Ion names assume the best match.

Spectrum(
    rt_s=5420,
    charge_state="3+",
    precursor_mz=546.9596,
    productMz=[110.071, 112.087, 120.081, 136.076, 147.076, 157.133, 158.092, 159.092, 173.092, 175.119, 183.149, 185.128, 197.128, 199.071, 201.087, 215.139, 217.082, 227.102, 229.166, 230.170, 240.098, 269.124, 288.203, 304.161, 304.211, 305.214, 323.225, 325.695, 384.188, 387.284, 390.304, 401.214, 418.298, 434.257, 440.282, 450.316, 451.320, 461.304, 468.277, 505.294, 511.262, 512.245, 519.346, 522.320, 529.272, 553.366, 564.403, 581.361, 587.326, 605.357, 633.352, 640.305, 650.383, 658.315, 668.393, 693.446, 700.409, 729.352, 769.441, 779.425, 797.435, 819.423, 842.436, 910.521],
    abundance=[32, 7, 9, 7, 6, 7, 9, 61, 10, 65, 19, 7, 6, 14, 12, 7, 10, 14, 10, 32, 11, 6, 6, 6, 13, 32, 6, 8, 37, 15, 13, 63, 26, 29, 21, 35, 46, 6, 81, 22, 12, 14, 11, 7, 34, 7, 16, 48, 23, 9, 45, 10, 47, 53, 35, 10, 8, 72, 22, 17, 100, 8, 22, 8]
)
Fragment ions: 175.12 y1, 304.16 y2, 401.21 y3, 529.27 y4, 658.32 y5, 729.35 y6, 842.44 y7, 468.28 b1, 581.36 b2, 668.39 b3, 797.44 b4, 910.52 b5, 158.09 y1-NH3, 384.19 y3-NH3, 511.26 y4-H2O, 512.25 y4-NH3, 640.31 y5-H2O, 650.38 b3-H2O, 779.43 b4-H2O, 440.28 a1, 553.37 a2, 769.44 a4, 157.13 internal-LA-CO, 173.09 internal-AE-CO, 185.13 internal-LA, 199.07 internal-SE-H2O, 201.09 internal-AE, 217.08 internal-SE, 227.10 internal-PE, 112.09 R-NH3 immonium, 136.08 Y immonium, 305.21 whole tag
Possible identities:
1) [+304.2071]-YLSELAEQPER 99%
Formula: C66[13C]7H116N16[15N]2O24
Share of listed intensity explained: 62%
Bond coverage: 10 of 10
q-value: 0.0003
Protein: Histone acetyltransferase KAT8 (KAT8, Q9H7Z6)
Location: 126-136
Measured neutral mass: 1637.857 Da
Order not fixed by the main ion series: none

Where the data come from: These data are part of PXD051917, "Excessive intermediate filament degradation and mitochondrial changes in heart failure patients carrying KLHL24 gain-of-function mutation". Biological source: Homo sapiens. Digestion was done with trypsin. Instrument: Orbitrap Exploris 480, HCD.